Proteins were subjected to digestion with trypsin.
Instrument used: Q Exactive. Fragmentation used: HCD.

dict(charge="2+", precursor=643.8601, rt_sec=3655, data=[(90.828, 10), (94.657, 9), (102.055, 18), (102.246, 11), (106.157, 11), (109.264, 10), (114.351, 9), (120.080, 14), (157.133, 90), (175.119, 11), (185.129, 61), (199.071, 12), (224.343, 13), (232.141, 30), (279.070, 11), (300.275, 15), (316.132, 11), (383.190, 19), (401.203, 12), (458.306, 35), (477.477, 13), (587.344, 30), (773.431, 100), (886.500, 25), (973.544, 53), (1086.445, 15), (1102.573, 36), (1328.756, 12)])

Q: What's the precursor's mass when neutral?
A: (m/z − 1.00728) × 2 = 1285.706 Da.

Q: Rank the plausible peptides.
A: ALESIWELIGR
Confidence: almost certain, 99%
Alternative assignments: n/a

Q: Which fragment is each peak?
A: y1+ = 175.119 | y2+ = 232.141 | y4+ = 458.306 | y5+ = 587.344 | y6+ = 773.431 | y7+ = 886.500 | y8+ = 973.544 | y9+ = 1102.573 | b2+ = 185.129 | b4+ = 401.203 | b4-H2O+ = 383.190 | a2+ = 157.133 | Imm-E = 102.055

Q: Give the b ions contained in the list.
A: b2 and b4.

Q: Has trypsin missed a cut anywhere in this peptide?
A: Count: 0.

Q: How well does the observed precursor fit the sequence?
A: Referenced to the computed m/z of 643.8588, the error is +2.0 ppm.

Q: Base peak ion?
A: Ion y6+ is the peak at m/z 773.431: the last 6 residues (WELIGR), charge 1+.